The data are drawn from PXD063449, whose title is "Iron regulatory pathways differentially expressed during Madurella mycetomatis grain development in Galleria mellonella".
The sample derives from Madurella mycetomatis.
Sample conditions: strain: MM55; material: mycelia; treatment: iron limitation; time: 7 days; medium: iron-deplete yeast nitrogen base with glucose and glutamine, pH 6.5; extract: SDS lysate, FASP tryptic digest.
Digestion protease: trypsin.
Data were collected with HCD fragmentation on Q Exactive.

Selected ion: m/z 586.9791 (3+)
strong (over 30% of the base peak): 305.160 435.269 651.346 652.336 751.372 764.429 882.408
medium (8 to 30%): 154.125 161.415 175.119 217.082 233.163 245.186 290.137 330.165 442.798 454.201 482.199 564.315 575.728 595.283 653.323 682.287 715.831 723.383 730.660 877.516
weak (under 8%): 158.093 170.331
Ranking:
  TDQHLGVMLLSEIFR, 99%
Calculated monoisotopic mass: 1757.9134 Da | Precursor error: +1.2 ppm | Share of listed intensity explained: 77% | Protein: Mitochondrial fission 1 protein (MMYC01_200989, A0A175WEE6) | Protein positions: 52-66 | Observed mass: 1757.915 Da | Residues the ladder does not order: T1-D2, Q3-H4, G6-V7, I13-F14
Interpreted peaks: y1-NH3 at 158.093 | y1 at 175.119 | b2 at 217.082 | y2-NH3 at 305.160 | internal LSE at 330.165 | y3 at 435.269 | a4 at 454.201 | b4 at 482.199 | y4 at 564.315 | b5 at 595.283 | y5 at 651.346 | a7 at 723.383 | b7 at 751.372 | y6 at 764.429 | y7 at 877.516 | b8 at 882.408